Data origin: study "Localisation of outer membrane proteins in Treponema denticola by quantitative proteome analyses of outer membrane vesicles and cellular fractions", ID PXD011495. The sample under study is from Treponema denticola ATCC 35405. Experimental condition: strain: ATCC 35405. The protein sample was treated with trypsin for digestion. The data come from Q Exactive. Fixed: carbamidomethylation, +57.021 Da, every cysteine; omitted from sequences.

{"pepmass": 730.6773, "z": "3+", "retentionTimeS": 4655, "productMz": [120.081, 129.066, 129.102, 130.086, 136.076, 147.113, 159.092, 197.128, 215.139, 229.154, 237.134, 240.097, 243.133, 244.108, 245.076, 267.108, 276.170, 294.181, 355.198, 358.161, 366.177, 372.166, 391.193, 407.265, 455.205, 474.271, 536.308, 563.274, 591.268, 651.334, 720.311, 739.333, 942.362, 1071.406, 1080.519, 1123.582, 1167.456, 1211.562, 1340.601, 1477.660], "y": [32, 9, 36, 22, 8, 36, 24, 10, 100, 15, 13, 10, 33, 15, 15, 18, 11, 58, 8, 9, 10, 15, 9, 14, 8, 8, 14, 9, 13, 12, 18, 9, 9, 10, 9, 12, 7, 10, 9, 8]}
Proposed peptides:
  LEQGWVHEMSDNLDEIFK	secure
Molecular formula: C97H144N24O32S; Monoisotopic mass: 2189.0099 Da; Mass error: +0.1 ppm; Bond coverage: 10 of 17; Protein: Urocanate hydratase (hutU, Q73JG9); Species: Treponema denticola
Peaks accounted for: 215.14: a2, 294.18: y2, 129.10: y1-H2O, 147.11: y1, 243.13: b2, 120.08: immonium F, 159.09: immonium W, 130.09: y1-NH3, 267.11: internal HE, 244.11: internal GW, 372.17: internal QGW, 245.08: internal DE, 536.31: y4, 407.27: y3, 237.13: internal VH, 651.33: y5, 276.17: y2-H2O, 366.18: internal VHE, 1211.56: y10, 358.16: internal LDE, 1080.52: y9, 1340.60: y11, 739.33: y12(2+), 1477.66: y12